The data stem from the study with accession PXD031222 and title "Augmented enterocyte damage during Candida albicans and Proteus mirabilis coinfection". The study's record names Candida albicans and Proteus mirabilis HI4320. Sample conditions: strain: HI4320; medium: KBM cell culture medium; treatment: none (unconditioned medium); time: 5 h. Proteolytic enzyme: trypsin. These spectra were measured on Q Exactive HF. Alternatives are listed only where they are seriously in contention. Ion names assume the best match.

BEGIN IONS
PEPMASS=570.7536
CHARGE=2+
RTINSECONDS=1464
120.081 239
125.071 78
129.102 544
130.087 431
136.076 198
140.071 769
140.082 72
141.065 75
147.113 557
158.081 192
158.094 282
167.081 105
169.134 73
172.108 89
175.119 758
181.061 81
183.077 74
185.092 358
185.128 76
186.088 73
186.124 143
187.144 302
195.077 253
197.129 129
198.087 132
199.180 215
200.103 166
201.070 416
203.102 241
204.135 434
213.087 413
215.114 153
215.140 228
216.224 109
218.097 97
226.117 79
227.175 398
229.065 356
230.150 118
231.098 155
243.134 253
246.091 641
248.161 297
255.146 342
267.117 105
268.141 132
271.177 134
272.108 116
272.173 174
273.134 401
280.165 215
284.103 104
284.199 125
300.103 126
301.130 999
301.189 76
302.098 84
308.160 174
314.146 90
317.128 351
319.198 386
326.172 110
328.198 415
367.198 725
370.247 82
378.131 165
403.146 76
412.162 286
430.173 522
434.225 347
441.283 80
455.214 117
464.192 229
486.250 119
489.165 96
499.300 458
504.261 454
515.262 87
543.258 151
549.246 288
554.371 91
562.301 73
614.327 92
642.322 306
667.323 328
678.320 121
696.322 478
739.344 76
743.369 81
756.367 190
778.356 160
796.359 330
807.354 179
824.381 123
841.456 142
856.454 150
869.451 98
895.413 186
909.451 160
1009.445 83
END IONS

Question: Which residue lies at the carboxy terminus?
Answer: K, that is, lysine.

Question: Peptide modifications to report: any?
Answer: No, none to report.

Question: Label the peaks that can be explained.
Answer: y1 +K (147.113) | y2 +T (248.161) | y3 +A (319.198) | y4 +D (434.225) | y5 +D (549.246) | y6 +F (696.322) | y7 +Q (824.381) | y8 +A (895.413) | b2 +MN (246.091) | b3 +A (317.128) | y1-H2O (129.102) | y1-NH3 (130.087) | y2-H2O (230.150) | y3-H2O (301.189) | y7-NH3 (807.354) | b2-NH3 (229.065) | b3-NH3 (300.103) | a2 (218.097) | int DDA (302.098) | int NAQ (314.146) | int FDD (378.131) | int DDAT (403.146) | imm F (120.081)

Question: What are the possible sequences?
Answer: MNAQFDDATK 0.99
Probably co-isolated: QRLEDNLPR (2+, m/z 570.81): y1 (175.119) | y2 (272.173) | y4 (499.300) | y5 (614.327) | b5 (642.322) | y6 (743.369) | b6 (756.367) | y7 (856.454) | b7 (869.451)